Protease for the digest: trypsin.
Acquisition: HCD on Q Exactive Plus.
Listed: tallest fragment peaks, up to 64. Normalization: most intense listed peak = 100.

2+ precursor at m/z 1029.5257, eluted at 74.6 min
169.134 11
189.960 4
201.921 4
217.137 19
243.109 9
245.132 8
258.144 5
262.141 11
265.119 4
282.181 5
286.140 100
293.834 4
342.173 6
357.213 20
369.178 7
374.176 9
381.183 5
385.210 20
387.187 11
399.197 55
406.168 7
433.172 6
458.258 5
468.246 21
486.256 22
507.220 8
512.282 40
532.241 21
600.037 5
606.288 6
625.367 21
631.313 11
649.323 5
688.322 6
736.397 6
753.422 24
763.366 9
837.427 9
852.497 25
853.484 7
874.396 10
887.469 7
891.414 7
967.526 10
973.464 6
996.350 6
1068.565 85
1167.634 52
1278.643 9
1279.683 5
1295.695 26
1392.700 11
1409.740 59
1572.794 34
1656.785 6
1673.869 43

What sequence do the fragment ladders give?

The precursor at m/z 1029.5257 with charge 2+ has a neutral mass of 2057.037 Da.

Here is the y series, read from the C-terminus and starting from water plus a proton (19.018):
y2 262.141: +243.123 = a gap that fits D + K, or R + S (order open)
y3 399.197: +137.056 = H
y4 512.282: +113.085 = L/I
y5 625.367: +113.085 = L/I
y6 753.422: +128.055 = Q
y7 852.497: +99.075 = V
y8 967.526: +115.029 = D
y9 1068.565: +101.039 = T
y10 1167.634: +99.069 = V
y11 1295.695: +128.061 = Q
y12 1409.740: +114.045 = N
y13 1572.794: +163.054 = Y
Delta mass, final y ion to intact peptide (MH+): 485.25 = residues not identified by this step

b series (read from the N-terminus; start 1.007, a proton):
b(n) 286.140: +285.133 = a gap that fits E + R, or V + W (order open)
b(n) 385.210: +99.070 = V
b(n) 486.256: +101.046 = T
b(n) 649.323: +163.067 = Y
b(n) 763.366: +114.043 = N
b(n) 891.414: +128.048 = Q

From these steps alone: <285.133>VTYNQVTDVQLLH<243.123>. Read L as L or I.

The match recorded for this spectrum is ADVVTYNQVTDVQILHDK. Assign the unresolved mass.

Gap 285.133 -> ADV (285.132)
Gap 243.123 -> DK (243.122)
Peptide mass: 2057.043 Da (calculated).

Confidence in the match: 99%
Peak annotations: 243.109 [int NQ] | 258.144 [a3] | 262.141 [y2] | 265.119 [int TY] | 286.140 [b3] | 357.213 [a4] | 381.183 [y3-H2O] | 385.210 [b4] | 399.197 [y3] | 458.258 [a5] | 468.246 [b5-H2O] | 486.256 [b5] | 507.220 [int TYNQ] | 512.282 [y4] | 625.367 [y5] | 631.313 [b6-H2O] | 649.323 [b6] | 736.397 [y6-NH3] | 753.422 [y6] | 763.366 [b7] | 837.427 [y14(2+)] | 852.497 [y7] | 874.396 [b8-NH3] | 891.414 [b8] | 967.526 [y8] | 973.464 [b9-NH3] | 1068.565 [y9] | 1167.634 [y10] | 1278.643 [y11-NH3] | 1295.695 [y11] | 1392.700 [y12-NH3] | 1409.740 [y12] | 1572.794 [y13] | 1673.869 [y14]